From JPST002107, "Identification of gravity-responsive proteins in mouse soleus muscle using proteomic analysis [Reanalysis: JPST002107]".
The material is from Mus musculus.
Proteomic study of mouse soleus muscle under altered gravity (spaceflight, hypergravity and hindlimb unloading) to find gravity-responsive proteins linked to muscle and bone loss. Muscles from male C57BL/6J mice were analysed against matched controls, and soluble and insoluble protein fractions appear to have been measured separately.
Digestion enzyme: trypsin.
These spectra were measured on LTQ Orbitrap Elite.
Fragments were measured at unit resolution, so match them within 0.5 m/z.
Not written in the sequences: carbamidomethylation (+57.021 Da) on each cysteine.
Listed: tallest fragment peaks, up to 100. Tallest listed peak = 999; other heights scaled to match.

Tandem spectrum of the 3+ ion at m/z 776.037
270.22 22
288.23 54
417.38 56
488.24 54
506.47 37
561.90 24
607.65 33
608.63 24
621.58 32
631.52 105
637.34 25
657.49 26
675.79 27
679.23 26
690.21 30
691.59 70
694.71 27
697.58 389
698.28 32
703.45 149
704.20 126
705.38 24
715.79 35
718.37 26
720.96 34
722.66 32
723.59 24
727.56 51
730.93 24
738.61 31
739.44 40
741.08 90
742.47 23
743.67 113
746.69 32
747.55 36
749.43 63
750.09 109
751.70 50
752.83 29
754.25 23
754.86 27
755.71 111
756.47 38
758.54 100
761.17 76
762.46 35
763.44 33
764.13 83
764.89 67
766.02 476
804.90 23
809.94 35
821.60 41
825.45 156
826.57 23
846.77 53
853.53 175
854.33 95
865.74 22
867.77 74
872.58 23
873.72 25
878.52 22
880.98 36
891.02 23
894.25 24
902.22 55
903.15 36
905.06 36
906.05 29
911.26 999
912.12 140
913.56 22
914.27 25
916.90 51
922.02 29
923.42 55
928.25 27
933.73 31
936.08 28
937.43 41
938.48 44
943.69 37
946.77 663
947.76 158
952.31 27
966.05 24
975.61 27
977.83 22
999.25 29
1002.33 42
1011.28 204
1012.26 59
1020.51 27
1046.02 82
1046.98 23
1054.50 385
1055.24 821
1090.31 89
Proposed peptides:
1) FASEAN[Deamidated]GYQDNIARLEEEIR (45%)
2) FASEANGYQ[Deamidated]DNIARLEEEIR (40%)
3) anything else (15%)
Localization is not certain.
Source protein: Desmin (Des, P31001)
Protein positions: 355-374
Labelled peaks (best match): 631.52 y16(3+), 703.45 y18(3+), 743.67 y12(2+), 853.53 y14(2+), 911.26 y15(2+), 946.77 y16(2+), 1011.28 y17(2+) or b18-H2O(2+), 1054.50 y18(2+), 1090.31 y19(2+)